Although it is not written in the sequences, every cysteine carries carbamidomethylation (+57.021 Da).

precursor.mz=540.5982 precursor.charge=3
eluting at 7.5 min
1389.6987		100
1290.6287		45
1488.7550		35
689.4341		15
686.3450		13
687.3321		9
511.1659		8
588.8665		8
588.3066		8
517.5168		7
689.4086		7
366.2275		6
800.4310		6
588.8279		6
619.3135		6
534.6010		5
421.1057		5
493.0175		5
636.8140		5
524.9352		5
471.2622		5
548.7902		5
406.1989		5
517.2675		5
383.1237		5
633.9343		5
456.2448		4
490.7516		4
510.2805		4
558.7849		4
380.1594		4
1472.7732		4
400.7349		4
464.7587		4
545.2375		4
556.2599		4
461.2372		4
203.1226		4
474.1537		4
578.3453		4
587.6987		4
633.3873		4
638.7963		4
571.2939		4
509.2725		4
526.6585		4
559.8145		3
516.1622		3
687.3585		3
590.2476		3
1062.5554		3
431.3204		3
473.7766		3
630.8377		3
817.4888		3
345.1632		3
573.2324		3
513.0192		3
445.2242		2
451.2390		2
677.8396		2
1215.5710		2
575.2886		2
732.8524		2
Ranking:
1. MVVDNDEQGSNKKR - likely
Measured neutral mass: 1618.773 Da
Annotation:
mz,ion
689.41,y6
1290.63,y11
1389.70,y12
1488.76,y13
800.43,y7-NH3
464.76,y8-H2O 2+
686.35,y12-H2O 2+
203.12,a2
534.60,prec-H2O 3+

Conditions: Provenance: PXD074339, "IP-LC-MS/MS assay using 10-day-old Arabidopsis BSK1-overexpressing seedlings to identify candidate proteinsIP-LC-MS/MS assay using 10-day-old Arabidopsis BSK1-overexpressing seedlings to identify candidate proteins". Sample: Arabidopsis thaliana. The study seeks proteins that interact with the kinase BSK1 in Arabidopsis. Experimental condition: material: seedlings; time: 10 days; extract: anti-GFP immunoprecipitation. Protein digestion was performed with trypsin. Mass spectrometer: timsTOF Pro. Fragmentation method: CID.